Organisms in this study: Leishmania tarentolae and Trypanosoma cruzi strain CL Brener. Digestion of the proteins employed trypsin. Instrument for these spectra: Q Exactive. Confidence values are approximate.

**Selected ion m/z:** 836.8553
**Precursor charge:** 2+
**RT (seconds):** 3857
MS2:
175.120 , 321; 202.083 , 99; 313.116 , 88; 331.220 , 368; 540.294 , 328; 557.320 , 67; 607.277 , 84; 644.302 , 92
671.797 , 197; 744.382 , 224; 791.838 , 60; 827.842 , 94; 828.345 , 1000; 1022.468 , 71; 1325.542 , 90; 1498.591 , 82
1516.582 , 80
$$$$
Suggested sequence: NSEEC[Carbamidomethyl]EYGFPERR - 0.99
Modifications: carbamidomethylation on C5
Elemental formula: C69H101N21O26S
Calculated mass: 1671.6947 Da
Matched intensity: 85%
Bond coverage: 6 of 12
Protein match: Activated protein kinase C receptor homolog (Tc00.1047053511211.120, Q4DTN2)
Location: 50-62
Protein's organism: Trypanosoma cruzi
Observed mass: 1671.696 Da
Stretches of unproven order: N1-S2, C5-F9, P10-E11
Assigned peaks: 175.120 y1, 331.220 y2, 557.320 y4, 607.277 y9(2+), 671.797 y10(2+), 202.083 b2, 1498.591 b12, 540.294 y4-17, 744.382 y6-17, 313.116 b3-18, 828.345 parent-17(2+)